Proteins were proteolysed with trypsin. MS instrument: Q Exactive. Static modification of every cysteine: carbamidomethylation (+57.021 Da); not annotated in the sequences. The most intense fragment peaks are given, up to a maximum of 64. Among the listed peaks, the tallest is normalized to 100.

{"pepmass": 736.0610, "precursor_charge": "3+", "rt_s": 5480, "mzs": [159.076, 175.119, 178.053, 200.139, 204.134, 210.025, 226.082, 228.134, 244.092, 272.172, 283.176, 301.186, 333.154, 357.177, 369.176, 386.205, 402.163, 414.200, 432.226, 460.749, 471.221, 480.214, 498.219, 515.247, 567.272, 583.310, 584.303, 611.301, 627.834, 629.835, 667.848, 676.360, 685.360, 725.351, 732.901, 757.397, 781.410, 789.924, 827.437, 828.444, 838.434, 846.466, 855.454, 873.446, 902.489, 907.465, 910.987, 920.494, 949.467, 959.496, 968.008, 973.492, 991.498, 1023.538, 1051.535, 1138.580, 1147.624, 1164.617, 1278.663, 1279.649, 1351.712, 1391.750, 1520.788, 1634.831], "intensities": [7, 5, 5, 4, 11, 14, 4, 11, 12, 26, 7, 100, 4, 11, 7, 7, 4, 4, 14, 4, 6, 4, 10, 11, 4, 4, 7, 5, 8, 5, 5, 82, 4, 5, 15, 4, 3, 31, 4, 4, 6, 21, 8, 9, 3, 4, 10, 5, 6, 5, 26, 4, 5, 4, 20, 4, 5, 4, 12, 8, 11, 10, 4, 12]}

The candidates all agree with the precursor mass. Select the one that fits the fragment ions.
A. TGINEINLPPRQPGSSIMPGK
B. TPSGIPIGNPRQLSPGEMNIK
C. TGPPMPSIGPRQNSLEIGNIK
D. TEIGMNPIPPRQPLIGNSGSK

Choice A (TGINEINLPPRQPGSSIMPGK).

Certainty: 99%
Peak identities: {"b2+": 159.076, "int. IN-CO": 200.139, "y2+": 204.134, "int. NE-H2O": 226.082, "int. IN": 228.134, "int. NE": 244.092, "y3-H2O+": 283.176, "y3+": 301.186, "int. INE": 357.177, "b4-NH3+": 369.176, "b4+": 386.205, "int. GINE": 414.200, "y4+": 432.226, "int. NEIN": 471.221, "b5-NH3+": 498.219, "b5+": 515.247, "b6-NH3+": 611.301, "y12++": 627.834, "y13-NH3++": 667.848, "y13++": 676.360, "b7-NH3+": 725.351, "y14++": 732.901, "y15-NH3++": 781.410, "y15++": 789.924, "b8-NH3+": 838.434, "y16++": 846.466, "b8+": 855.454, "y9+": 873.446, "y17++": 910.987, "y18-NH3++": 959.496, "y18++": 968.008, "y13+": 1351.712}